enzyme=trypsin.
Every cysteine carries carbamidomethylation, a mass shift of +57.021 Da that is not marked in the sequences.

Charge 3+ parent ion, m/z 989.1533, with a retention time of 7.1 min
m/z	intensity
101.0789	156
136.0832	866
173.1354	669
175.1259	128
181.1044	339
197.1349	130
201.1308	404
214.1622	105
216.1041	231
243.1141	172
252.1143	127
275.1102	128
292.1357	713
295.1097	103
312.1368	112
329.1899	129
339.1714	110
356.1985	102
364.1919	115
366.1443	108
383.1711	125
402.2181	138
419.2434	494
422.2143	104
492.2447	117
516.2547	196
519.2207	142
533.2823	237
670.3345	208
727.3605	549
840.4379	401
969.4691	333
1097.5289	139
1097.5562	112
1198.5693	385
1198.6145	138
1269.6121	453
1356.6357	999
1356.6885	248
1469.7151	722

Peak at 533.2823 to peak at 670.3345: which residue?
Measured gap 137.0522 versus residue mass 137.0589: a match to histidine (H).

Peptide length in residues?
26 residues.

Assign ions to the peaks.
175.1259 y1 | 201.1308 b2 | 356.1985 int. QLN | 364.1919 b3 | 402.2181 y3-NH3 | 419.2434 y3 | 422.2143 int. LGHN | 492.2447 b4 | 516.2547 y4-NH3 | 533.2823 y4 | 670.3345 y5 | 727.3605 y6 | 840.4379 y7 | 969.4691 y8 | 1097.5562 y9 | 1198.6145 y10 | 1269.6121 y11 | 1356.6885 y12 | 1469.7151 y13

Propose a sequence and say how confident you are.
TVYQLNQSAYSQLLSATQELGHNPFR, 0.99

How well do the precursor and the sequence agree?
A theoretical m/z of 989.1649 puts the error at -11.8 ppm.

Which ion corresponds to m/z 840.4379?
At m/z 840.4379 the ion is y7, which denotes the last 7 residues (LGHNPFR), charge 1+.

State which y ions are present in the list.
y1, y3, y4, y5, y6, y7, y8, y9, y10, y11, y12 and y13.